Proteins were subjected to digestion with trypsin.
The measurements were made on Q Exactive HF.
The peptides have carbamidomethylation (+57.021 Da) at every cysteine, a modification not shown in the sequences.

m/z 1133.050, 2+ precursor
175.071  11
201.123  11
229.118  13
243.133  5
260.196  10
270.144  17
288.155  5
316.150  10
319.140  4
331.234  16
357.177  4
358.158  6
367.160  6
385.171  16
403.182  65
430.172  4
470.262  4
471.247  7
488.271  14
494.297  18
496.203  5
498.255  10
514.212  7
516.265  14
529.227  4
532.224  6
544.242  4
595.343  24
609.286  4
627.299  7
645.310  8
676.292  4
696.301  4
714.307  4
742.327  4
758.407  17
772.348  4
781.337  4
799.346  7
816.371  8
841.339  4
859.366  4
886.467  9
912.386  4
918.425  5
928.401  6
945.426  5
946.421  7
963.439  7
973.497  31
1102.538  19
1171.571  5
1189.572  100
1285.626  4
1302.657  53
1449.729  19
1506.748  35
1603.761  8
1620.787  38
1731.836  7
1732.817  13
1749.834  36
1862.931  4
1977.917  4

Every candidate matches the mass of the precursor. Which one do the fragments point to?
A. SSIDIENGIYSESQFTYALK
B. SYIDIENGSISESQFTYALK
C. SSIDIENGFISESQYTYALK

SSIDIENGFISESQYTYALK, candidate C.

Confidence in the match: 0.99
Fragment annotation: y2 at 260.196, y3 at 331.234, y4 at 494.297, y5 at 595.343, y6 at 758.407, y7 at 886.467, y8 at 973.497, y9 at 1102.538, y10 at 1189.572, y11 at 1302.657, y12 at 1449.729, y13 at 1506.748, y14 at 1620.787, y15 at 1749.834, b2 at 175.071, b3 at 288.155, b4 at 403.182, b5 at 516.265, b6 at 645.310, b8 at 816.371, b9 at 963.439, y10-H2O at 1171.571, y11-NH3 at 1285.626, y14-NH3 at 1603.761, y15-NH3 at 1732.817, b3-H2O at 270.144, b4-H2O at 385.171, b5-H2O at 498.255, b6-H2O at 627.299, b7-NH3 at 742.327, b8-NH3 at 799.346, b9-H2O at 945.426, b9-NH3 at 946.421, a5 at 488.271, internal SI at 201.123, internal ID at 229.118, internal IE at 243.133, internal SID at 316.150, internal NGF at 319.140, internal IEN at 357.177, internal DIE at 358.158, internal IDIE at 471.247